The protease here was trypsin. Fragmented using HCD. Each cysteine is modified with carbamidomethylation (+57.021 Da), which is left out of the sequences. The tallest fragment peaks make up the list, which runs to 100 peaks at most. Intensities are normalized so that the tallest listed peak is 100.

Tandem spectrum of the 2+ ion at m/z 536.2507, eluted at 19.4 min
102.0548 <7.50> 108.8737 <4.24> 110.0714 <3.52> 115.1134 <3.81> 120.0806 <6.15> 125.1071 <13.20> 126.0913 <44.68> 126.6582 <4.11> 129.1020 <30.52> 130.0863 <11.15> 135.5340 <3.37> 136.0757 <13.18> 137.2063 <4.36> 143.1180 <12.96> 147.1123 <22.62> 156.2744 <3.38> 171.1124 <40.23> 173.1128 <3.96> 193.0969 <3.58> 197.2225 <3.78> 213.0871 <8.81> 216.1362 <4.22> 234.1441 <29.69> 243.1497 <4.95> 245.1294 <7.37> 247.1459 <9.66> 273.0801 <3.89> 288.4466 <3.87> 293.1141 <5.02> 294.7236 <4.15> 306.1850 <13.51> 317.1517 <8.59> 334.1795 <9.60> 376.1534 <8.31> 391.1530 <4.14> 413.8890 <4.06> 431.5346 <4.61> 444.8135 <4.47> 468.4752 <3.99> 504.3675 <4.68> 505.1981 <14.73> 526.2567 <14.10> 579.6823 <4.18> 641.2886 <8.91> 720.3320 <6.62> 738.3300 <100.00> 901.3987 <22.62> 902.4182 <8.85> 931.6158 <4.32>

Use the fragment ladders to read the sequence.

In neutral form, the 2+ precursor at m/z 536.2507 has a mass of 1070.487 Da.

y series | from C-terminus | start H2O + H+ (19.018):
y1 147.1123: +128.0945 = K
y2 234.1441: +87.0318 = S
y4 526.2567: +292.1126 = a mass that would fit E + Y
y5 641.2886: +115.0319 = D
y6 738.3300: +97.0414 = P
y7 901.3987: +163.0687 = Y
How far from the last y ion to MH+? 170.10 = a mass that would fit A + V, or G + L/I

b ions, from the N-terminus, starting at a proton (1.007):
b? 171.1124: +170.1051 = a mass that would fit A + V, or G + L/I
b? 334.1795: +163.0671 = Y

Putting the steps together: <170.1051>YPD<292.1126>SK. This is not a full sequence.

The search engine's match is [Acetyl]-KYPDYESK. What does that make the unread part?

The gap of 170.1051 is [Acetyl]-K, calculated 170.106.
The gap of 292.1126 is YE, calculated 292.106.
The peptide's calculated mass is 1070.492 Da.

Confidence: firm, 99%
What each peak is: 147.11 [y(1)] | 234.14 [y(2)] | 526.26 [y(4)] | 641.29 [y(5)] | 738.33 [y(6)] | 901.40 [y(7)] | 171.11 [b(1)] | 334.18 [b(2)] | 129.10 [y(1)-18] | 130.09 [y(1)-17] | 216.14 [y(2)-18] | 720.33 [y(6)-18] | 317.15 [b(2)-17] | 143.12 [a(1)] | 306.19 [a(2)] | 213.09 [int. PD] | 293.11 [int. YE] | 376.15 [int. YPD] | 505.20 [int. PDYE] | 102.05 [Imm-E] | 136.08 [Imm-Y]